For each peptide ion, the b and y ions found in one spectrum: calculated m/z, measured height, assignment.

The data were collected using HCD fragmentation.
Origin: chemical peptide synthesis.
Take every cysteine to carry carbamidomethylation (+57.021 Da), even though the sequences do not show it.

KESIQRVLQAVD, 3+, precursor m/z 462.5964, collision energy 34
(134.045,100) "y1"
(233.113,16) "y2"
(258.145,7) "b2"
(345.177,2) "b3"
(371.714,9) "b6^2"
(421.248,19) "b7^2"
(458.261,2) "b4"
(477.790,55) "b8^2"
(521.306,3) "y9^2"
(541.819,85) "b9^2"
(577.338,69) "b10^2"
(626.872,2) "b11^2"
(742.421,2) "b6"
(841.489,3) "b7"
(954.573,6) "b8"
(1082.632,1) "b9"

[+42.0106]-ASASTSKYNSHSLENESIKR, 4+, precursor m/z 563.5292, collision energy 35
(175.119,87) "y1"
(201.087,85) "b2"
(252.169,28) "y4^2"
(272.124,28) "b3"
(303.214,32) "y2"
(359.156,8) "b4"
(373.711,14) "y6^2"
(404.883,14) "y10^3"
(416.298,35) "y3"
(438.233,11) "y7^2"
(494.775,12) "y8^2"
(503.330,100) "y4"
(526.262,13) "y13^3"
(538.291,42) "y9^2"
(568.960,14) "y14^3"
(588.768,7) "b11^2"
(597.971,39) "y15^3"
(606.820,30) "y10^2"
(631.654,42) "y16^3"
(632.373,34) "y5"
(650.336,22) "y11^2"
(660.664,95) "y17^3"
(684.343,29) "y18^3"
(707.358,49) "y12^2"
(713.354,50) "y19^3"
(746.416,74) "y6"
(788.889,74) "y13^2"
(810.368,9) "b15^2"
(852.937,33) "y14^2"
(875.458,67) "y7"
(896.453,44) "y15^2"
(946.977,11) "y16^2"
(988.542,44) "y8"
(990.493,16) "y17^2"
(1075.574,73) "y9"

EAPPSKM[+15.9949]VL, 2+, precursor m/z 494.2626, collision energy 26
(132.102,3) "y1"
(201.087,5) "b2"
(231.170,1) "y2"
(345.696,1) "y6^2"
(394.223,100) "y7^2"
(593.333,2) "y5"
(690.385,13) "y6"
(757.355,1) "b7"
(787.438,12) "y7"
(856.423,1) "b8"

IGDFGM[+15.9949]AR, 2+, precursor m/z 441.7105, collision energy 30
(171.113,17) "b2"
(175.119,5) "y1"
(246.156,3) "y2"
(286.140,16) "b3"
(299.144,4) "y5^2"
(393.191,2) "y3"
(450.213,28) "y4"
(597.281,36) "y5"
(712.308,29) "y6"
(769.330,100) "y7"

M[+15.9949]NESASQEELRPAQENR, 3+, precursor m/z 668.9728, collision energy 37
(175.119,13) "y1"
(262.086,29) "b2"
(289.162,30) "y2"
(391.128,13) "b3"
(418.204,3) "y3"
(435.731,4) "y7^2"
(478.160,2) "b4"
(492.273,23) "y8^2"
(546.263,3) "y4"
(556.794,15) "y9^2"
(617.300,2) "y5"
(621.315,13) "y10^2"
(685.345,14) "y11^2"
(714.353,40) "y6"
(728.861,54) "y12^2"
(764.379,48) "y13^2"
(807.895,100) "y14^2"
(872.416,43) "y15^2"
(929.438,19) "y16^2"

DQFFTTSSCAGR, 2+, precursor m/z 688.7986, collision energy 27
(175.119,2) "y1"
(232.140,4) "y2"
(244.093,100) "b2"
(303.178,4) "y3"
(391.161,45) "b3"
(463.208,6) "y4"
(538.230,6) "b4"
(550.240,16) "y5"
(567.256,2) "y10^2"
(637.272,28) "y6"
(639.277,4) "b5"
(738.320,41) "y7"
(839.368,83) "y8"
(986.436,64) "y9"
(1133.504,44) "y10"

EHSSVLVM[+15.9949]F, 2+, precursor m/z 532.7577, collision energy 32
(166.086,43) "y1"
(221.090,9) "b4^2"
(267.109,37) "b2"
(313.122,69) "y2"
(327.166,4) "b6^2"
(354.141,8) "b3"
(376.701,4) "b7^2"
(412.190,7) "y3"
(441.173,9) "b4"
(450.218,1) "b8^2"
(525.274,2) "y4"
(540.241,41) "b5"
(624.343,1) "y5"
(653.325,100) "b6"
(752.394,60) "b7"
(899.429,6) "b8"

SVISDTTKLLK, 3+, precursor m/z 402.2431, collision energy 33
(147.113,35) "y1"
(187.108,48) "b2"
(260.197,17) "y2"
(352.239,17) "y6^2"
(373.281,22) "y3"
(409.753,13) "y7^2"
(453.269,43) "y8^2"
(501.376,17) "y4"
(509.811,9) "y9^2"
(602.424,22) "y5"
(703.471,39) "y6"
(818.498,43) "y7"
(905.530,100) "y8"

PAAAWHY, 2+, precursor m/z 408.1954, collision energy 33
(169.097,31) "b2"
(182.081,3) "y1"
(240.134,14) "b3"
(311.171,11) "b4"
(317.658,3) "b6^2"
(319.140,100) "y2"
(324.150,18) "y5^2"
(497.251,2) "b5"
(505.219,14) "y3"
(576.257,7) "y4"
(634.310,1) "b6"
(647.294,15) "y5"
(718.331,22) "y6"